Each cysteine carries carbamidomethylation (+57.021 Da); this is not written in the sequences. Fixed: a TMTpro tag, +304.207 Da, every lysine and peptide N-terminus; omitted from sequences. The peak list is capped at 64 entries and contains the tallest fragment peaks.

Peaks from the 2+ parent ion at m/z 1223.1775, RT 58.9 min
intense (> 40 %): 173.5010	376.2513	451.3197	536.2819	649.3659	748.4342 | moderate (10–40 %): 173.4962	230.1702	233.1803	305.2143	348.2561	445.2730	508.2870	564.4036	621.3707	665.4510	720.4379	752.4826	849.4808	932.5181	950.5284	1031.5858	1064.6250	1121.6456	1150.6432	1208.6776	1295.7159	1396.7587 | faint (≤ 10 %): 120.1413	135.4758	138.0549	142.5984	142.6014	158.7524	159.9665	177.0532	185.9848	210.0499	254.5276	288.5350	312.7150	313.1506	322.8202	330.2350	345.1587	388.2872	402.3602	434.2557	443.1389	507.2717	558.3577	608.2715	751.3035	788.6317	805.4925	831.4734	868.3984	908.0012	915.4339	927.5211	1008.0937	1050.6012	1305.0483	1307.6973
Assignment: ACLVTTVTSSGPSQSTIK (99%)
Modified residues: only the fixed ones
Elemental formula: C92[13C]14H183N23[15N]4O35S
Theoretical neutral mass: 2444.3442 Da
Intensity explained: 70%
Bond coverage: 15 of 17
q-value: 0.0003
Order taken from the database: P12-Q14
Annotated peaks:
451.3197  y1 +K
564.4036  y2 +I
665.4510  y3 +T
752.4826  y4 +S
1064.6250  y7 +PSQ
1121.6456  y8 +G
1208.6776  y9 +S
1295.7159  y10 +S
1396.7587  y11 +T
376.2513  b1 +A
536.2819  b2 +C
649.3659  b3 +L
748.4342  b4 +V
849.4808  b5 +T
950.5284  b6 +T
1150.6432  b8 +VT
831.4734  b5-H2O
932.5181  b6-H2O
1031.5858  b7-H2O
348.2561  a1
508.2870  a2
621.3707  a3
720.4379  a4
313.1506  PSQ internal
305.2143  tag ion

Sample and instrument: Taxon: Rattus norvegicus. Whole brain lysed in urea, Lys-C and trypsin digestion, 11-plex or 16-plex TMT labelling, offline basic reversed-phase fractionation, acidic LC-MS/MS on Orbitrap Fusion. Enzymatic digestion was performed using trypsin. The instrument was Orbitrap Fusion, and the fragmentation method was HCD.